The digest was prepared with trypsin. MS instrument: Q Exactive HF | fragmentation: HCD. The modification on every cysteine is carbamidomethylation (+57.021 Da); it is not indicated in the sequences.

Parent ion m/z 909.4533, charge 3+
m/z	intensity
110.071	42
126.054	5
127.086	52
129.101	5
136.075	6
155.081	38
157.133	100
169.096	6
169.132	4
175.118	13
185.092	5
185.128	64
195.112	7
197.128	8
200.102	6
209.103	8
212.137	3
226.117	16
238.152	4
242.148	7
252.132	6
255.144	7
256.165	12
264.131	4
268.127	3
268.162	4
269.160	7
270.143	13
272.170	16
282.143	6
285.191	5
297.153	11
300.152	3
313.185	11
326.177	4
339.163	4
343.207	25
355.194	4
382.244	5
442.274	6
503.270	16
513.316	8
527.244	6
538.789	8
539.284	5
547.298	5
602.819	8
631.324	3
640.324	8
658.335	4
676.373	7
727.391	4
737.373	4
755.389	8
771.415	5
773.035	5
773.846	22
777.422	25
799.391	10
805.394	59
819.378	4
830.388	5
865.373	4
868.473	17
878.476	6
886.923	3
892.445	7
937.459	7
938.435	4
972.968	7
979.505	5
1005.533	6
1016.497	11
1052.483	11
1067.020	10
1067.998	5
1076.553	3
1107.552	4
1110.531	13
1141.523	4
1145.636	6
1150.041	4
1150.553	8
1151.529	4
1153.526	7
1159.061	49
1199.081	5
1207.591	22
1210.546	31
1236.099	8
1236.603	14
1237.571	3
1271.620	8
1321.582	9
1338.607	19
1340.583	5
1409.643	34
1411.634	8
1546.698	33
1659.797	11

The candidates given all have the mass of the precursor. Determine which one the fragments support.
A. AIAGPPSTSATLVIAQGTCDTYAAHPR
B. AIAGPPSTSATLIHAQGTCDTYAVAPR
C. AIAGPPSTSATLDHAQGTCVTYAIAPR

Candidate B: AIAGPPSTSATLIHAQGTCDTYAVAPR. b and y ions matched to peaks: 16 for A, 29 for B and 17 for C.

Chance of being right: 99%
Labelled peaks: 110.071 [Imm-H]; 127.086 [int(GP-CO)]; 136.075 [Imm-Y]; 155.081 [int(GP)]; 157.133 [a2]; 169.096 [int(AP)]; 175.118 [y1]; 185.092 [int(PS)]; 185.128 [b2]; 195.112 [int(PP)]; 200.102 [int(AQ)]; 209.103 [int(HA)]; 226.117 [int(AGP)]; 238.152 [b3-H2O]; 242.148 [int(IAG)]; 252.132 [int(GPP)]; 255.144 [y2-NH3]; 256.165 [b3]; 264.131 [int(PPS-H2O)]; 268.162 [int(VAP)]; 272.170 [y2]; 282.143 [int(PPS)]; 285.191 [a4]; 313.185 [b4]; 326.177 [y3-NH3]; 339.163 [int(GPPS)]; 343.207 [y3]; 442.274 [y4]; 513.316 [y5]; 676.373 [y6]; 773.846 [y14++]; 777.422 [y7]; 830.388 [y15++]; 892.445 [y8]; 937.459 [y17++]; 972.968 [y18++]; 1016.497 [y19++]; 1052.483 [y9]; 1067.020 [y20++]; 1110.531 [y21++]; 1150.553 [y22-NH3++]; 1153.526 [y10]; 1159.061 [y22++]; 1199.081 [y23-NH3++]; 1207.591 [y23++]; 1210.546 [y11]; 1236.099 [y24++]; 1236.603 [y24++ iso1]; 1271.620 [y25++]; 1321.582 [y12-NH3]; 1338.607 [y12]; 1409.643 [y13]; 1546.698 [y14]; 1659.797 [y15]